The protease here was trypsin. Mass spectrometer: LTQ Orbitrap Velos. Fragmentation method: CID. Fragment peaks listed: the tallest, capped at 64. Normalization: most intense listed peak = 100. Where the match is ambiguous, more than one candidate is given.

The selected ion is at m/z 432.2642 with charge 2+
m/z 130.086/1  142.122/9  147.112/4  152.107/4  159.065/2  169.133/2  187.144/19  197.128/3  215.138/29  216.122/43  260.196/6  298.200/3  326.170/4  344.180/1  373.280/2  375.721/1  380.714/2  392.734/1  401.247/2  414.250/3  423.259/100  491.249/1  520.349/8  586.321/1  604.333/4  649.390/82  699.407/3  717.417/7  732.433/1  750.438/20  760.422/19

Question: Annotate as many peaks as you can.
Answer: 147.112 -> y1; 260.196 -> y2; 373.280 -> y3; 520.349 -> y4; 649.390 -> y5; 750.438 -> y6; 375.721 -> y6^2+; 215.138 -> b2; 344.180 -> b3; 491.249 -> b4; 604.333 -> b5; 717.417 -> b6; 130.086 -> y1-NH3; 732.433 -> y6-H2O; 197.128 -> b2-H2O; 326.170 -> b3-H2O; 586.321 -> b5-H2O; 699.407 -> b6-H2O; 187.144 -> a2; 423.259 -> precursor-H2O^2+

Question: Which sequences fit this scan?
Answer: LTEFLIK [0.99]

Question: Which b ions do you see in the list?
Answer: b2, b3, b4, b5 and b6.